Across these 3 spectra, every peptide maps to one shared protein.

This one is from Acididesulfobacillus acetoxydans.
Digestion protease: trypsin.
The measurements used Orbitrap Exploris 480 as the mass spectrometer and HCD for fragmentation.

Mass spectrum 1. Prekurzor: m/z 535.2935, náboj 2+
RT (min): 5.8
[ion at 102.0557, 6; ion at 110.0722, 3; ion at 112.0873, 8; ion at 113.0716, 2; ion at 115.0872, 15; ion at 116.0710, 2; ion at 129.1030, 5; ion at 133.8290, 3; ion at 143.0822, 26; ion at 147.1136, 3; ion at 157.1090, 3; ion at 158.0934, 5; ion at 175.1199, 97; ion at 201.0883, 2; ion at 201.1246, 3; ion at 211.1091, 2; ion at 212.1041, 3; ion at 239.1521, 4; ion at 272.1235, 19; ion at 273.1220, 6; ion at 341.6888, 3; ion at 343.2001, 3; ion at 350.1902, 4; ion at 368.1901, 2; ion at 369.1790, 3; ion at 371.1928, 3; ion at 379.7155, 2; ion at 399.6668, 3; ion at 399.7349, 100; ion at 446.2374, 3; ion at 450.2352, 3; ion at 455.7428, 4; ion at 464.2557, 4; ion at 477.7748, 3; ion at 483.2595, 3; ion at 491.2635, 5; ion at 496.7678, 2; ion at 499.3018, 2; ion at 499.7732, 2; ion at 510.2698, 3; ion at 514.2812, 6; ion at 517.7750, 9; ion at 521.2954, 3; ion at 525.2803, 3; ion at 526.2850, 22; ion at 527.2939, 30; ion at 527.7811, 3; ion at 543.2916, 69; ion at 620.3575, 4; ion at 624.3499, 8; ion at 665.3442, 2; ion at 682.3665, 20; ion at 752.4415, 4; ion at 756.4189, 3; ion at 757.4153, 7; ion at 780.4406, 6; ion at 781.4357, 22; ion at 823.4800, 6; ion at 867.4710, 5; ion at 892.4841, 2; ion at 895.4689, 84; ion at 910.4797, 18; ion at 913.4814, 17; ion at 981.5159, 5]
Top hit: AAEVRPGVDR, 0.99
Fragment assignments: 175.1199 (y1); 446.2374 (y4); 543.2916 (y5); 399.7349 (y7^2); 464.2557 (y8^2); 499.7732 (y9^2); 143.0822 (b2); 272.1235 (b3); 371.1928 (b4); 527.2939 (b5); 624.3499 (b6); 780.4406 (b8); 895.4689 (b9); 157.1090 (y1-18); 158.0934 (y1-17); 273.1220 (y2-17); 525.2803 (y5-18); 682.3665 (y6-17); 341.6888 (y6-17^2); 781.4357 (y7-17); 910.4797 (y8-17); 455.7428 (y8-17^2); 981.5159 (y9-17); 491.2635 (y9-17^2); 510.2698 (b5-17); 115.0872 (a2); 343.2001 (a4); 499.3018 (a5); 752.4415 (a8); 867.4710 (a9); 526.2850 (precursor-18^2); 201.0883 (internal-AE); 369.1790 (internal-PGVD); 102.0557 (E immonium); 112.0873 (R-17 immonium)

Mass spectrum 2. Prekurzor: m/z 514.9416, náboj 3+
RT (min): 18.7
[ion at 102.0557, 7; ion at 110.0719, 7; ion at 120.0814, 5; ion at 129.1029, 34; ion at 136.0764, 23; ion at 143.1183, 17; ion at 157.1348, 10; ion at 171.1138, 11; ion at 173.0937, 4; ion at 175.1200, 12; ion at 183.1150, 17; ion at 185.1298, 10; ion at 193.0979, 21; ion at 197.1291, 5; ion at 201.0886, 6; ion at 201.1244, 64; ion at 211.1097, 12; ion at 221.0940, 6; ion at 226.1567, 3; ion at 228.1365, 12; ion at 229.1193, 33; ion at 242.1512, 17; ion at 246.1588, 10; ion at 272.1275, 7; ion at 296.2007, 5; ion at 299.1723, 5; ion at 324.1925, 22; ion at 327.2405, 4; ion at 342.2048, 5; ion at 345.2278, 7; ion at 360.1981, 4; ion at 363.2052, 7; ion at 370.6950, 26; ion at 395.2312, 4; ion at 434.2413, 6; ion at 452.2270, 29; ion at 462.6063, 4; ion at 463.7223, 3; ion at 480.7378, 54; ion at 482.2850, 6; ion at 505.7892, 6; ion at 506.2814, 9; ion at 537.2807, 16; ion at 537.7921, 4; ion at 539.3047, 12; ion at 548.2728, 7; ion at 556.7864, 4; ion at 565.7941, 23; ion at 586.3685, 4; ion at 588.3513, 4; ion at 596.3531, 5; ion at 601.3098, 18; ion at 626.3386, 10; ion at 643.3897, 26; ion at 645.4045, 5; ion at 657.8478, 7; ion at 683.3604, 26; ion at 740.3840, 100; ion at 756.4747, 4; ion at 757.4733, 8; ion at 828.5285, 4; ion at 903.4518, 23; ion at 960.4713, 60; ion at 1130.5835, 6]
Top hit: EVLAGLGYGGSGHVAR, 0.99
Fragment assignments: 175.1200 (y1); 246.1588 (y2); 345.2278 (y3); 482.2850 (y4); 539.3047 (y5); 626.3386 (y6); 683.3604 (y7); 740.3840 (y8); 370.6950 (y8^2); 903.4518 (y9); 452.2270 (y9^2); 960.4713 (y10); 480.7378 (y10^2); 537.2807 (y11^2); 1130.5835 (y12); 565.7941 (y12^2); 601.3098 (y13^2); 657.8478 (y14^2); 229.1193 (b2); 342.2048 (b3); 556.7864 (y12-18^2); 211.1097 (b2-18); 324.1925 (b3-18); 395.2312 (b4-18); 102.0557 (a1); 201.1244 (a2); 143.1183 (internal-GL-28); 157.1348 (internal-LA-28); 171.1138 (internal-GL); 185.1298 (internal-LA); 193.0979 (internal-GY-28); 221.0940 (internal-GY); 228.1365 (internal-GLG); 242.1512 (internal-LAG); 299.1723 (internal-AGLG); 110.0719 (H immonium); 136.0764 (Y immonium)

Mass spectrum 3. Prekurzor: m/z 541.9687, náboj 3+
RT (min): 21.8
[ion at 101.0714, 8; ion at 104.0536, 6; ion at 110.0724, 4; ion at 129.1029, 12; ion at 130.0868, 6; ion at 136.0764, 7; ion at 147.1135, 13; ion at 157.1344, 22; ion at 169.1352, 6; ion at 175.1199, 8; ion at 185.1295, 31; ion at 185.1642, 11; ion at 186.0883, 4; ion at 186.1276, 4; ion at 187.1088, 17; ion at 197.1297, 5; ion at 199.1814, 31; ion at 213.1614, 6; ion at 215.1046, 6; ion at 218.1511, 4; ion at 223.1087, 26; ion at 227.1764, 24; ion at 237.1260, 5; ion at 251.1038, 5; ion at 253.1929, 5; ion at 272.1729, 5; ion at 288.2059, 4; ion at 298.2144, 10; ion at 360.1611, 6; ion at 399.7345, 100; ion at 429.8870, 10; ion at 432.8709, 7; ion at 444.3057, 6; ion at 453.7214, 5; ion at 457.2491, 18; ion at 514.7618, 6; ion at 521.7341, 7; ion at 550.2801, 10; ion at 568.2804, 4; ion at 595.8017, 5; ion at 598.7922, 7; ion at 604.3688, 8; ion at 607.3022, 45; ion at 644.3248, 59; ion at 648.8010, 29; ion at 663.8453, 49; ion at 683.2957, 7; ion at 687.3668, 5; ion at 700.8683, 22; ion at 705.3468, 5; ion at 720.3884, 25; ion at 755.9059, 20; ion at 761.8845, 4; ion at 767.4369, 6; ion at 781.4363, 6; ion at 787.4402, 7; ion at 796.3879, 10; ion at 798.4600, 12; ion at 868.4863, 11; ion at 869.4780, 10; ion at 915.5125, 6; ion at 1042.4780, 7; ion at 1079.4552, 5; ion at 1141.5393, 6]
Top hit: IAIINADDPAADRLR, 0.99
Fragment assignments: 175.1199 (y1); 288.2059 (y2); 444.3057 (y3); 798.4600 (y7); 399.7345 (y7^2); 457.2491 (y8^2); 514.7618 (y9^2); 550.2801 (y10^2); 607.3022 (y11^2); 663.8453 (y12^2); 720.3884 (y13^2); 755.9059 (y14^2); 185.1295 (b2); 298.2144 (b3); 781.4363 (y7-17); 598.7922 (y11-17^2); 157.1344 (a2); 186.0883 (internal-NA); 199.1814 (internal-II-28); 227.1764 (internal-II)

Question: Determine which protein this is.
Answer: UDP-N-acetylmuramoyl-L-alanyl-D-glutamate--2,6-diaminopimelate ligase (murE, A0A8S0VYC2).

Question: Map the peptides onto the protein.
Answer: IAIINADDPAADRLR (242-256), AAEVRPGVDR (276-285), EVLAGLGYGGSGHVAR (487-502).

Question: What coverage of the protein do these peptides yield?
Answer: The covered part amounts to 41 of 502 residues (8%).